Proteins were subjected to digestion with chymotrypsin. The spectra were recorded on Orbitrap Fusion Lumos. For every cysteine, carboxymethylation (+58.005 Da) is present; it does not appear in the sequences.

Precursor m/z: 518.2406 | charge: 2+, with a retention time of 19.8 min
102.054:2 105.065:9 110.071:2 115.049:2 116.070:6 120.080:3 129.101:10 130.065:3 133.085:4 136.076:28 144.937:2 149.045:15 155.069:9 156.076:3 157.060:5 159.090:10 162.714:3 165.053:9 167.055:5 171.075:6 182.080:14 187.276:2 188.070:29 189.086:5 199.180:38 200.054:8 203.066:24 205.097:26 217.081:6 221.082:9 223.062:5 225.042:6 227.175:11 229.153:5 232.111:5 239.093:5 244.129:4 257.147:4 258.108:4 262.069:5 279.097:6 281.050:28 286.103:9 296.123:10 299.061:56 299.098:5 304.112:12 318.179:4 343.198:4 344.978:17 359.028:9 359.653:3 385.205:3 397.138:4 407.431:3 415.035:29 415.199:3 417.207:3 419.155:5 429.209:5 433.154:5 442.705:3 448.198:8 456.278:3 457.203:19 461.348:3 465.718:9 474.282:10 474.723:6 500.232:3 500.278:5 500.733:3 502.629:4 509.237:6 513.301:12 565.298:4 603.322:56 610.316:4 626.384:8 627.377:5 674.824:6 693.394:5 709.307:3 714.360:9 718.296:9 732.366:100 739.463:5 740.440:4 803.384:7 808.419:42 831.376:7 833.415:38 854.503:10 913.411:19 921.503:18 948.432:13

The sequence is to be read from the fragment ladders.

With a charge of 2+, the precursor at m/z 518.2406 amounts to 1034.467 Da as a neutral molecule.

y ladder (C-terminus first), start = water + proton (19.018):
y1 205.097: +186.079 = W
y2 318.179: +113.082 = L/I
y3 474.282: +156.103 = R
y4 603.322: +129.040 = E
y5 732.366: +129.044 = E
y6 833.415: +101.049 = T
y7 948.432: +115.017 = perhaps D
Gap between the last y ion and the whole peptide (MH+): 87.04 = S

Starting from a proton (1.007), the b series reads from the N-terminus:
b2 203.066: +202.059 = possibly A + M, or D + S (order not shown)
b3 304.112: +101.046 = T
b4 433.154: +129.042 = E
b6 718.296: +285.142 = possibly E + R, or V + W (order not shown)
b7 831.376: +113.080 = L/I
Between the last b ion and the whole peptide (MH+ - H2O): 186.09 = W

Sequence with mass gaps: S[115.017]TEERLW. Read L as L or I.

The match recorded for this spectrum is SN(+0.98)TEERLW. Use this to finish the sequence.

N(+0.98) accounts for the 115.017 gap (calc. 115.027).
Calculated mass 1034.467 Da; observed 1034.467 Da.

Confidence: 99%
Peaks accounted for: y5+ at 732.366 | y4+ at 603.322 | y6+ at 833.415 | y1+ at 205.097 | b2+ at 203.066 | y7+ at 948.432 | b3+ at 304.112 | W immonium at 159.090 | y3+ at 474.282 | b6+ at 718.296 | y5-H2O+ at 714.360 | b3-H2O+ at 286.103 | y7-H2O++ at 465.718 | a7+ at 803.384 | b7+ at 831.376 | y7++ at 474.723 | parent-H2O++ at 509.237 | b4+ at 433.154 | y2+ at 318.179 | b6++ at 359.653 | y6++ at 417.207 | E immonium at 102.054